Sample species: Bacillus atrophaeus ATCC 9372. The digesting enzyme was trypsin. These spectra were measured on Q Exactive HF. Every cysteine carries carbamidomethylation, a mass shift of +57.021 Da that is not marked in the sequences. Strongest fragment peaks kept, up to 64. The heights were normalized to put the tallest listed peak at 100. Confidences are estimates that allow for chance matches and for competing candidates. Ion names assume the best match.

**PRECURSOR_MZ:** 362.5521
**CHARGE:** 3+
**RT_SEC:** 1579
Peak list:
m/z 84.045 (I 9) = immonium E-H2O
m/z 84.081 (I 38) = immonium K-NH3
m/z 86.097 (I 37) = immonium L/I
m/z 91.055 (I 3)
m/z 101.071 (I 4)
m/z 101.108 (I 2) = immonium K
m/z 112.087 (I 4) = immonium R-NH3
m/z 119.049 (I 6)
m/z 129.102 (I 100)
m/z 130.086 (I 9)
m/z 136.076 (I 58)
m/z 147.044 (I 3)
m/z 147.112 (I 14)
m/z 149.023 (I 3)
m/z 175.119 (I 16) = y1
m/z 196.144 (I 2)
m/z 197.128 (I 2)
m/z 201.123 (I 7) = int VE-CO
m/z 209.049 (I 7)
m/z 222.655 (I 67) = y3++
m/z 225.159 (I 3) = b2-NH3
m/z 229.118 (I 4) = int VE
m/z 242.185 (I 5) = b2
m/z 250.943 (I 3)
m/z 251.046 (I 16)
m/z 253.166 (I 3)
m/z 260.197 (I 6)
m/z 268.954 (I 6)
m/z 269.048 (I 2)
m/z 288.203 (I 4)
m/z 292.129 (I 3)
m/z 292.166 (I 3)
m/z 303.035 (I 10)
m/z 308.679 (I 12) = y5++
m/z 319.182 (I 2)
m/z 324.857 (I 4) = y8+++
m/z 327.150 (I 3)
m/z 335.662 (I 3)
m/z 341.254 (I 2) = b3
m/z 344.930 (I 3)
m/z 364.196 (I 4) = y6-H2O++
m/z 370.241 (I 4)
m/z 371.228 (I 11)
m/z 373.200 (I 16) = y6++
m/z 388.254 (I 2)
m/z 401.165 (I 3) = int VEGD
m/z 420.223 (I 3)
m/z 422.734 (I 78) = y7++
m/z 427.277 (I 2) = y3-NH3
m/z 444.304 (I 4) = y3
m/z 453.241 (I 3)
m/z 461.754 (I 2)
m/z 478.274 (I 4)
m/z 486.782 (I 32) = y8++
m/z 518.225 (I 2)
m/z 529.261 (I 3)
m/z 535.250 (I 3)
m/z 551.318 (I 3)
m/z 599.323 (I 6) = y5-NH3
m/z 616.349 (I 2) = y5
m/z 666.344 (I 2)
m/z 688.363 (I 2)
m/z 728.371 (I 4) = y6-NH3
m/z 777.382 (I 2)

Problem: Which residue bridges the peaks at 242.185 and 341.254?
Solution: The interval measures 99.069 and matches valine (V), residue mass 99.068.

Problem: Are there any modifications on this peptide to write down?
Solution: None.

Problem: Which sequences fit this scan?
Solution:
1. LKVEGDLRR (confidence 0.99)
Likely also present: YKQDYQIK (3+), giving y1 (147.112); y2 (260.197); b2 (292.166); y3 (388.254); b3 (420.223); b4 (535.250); y4 (551.318); y5 (666.344)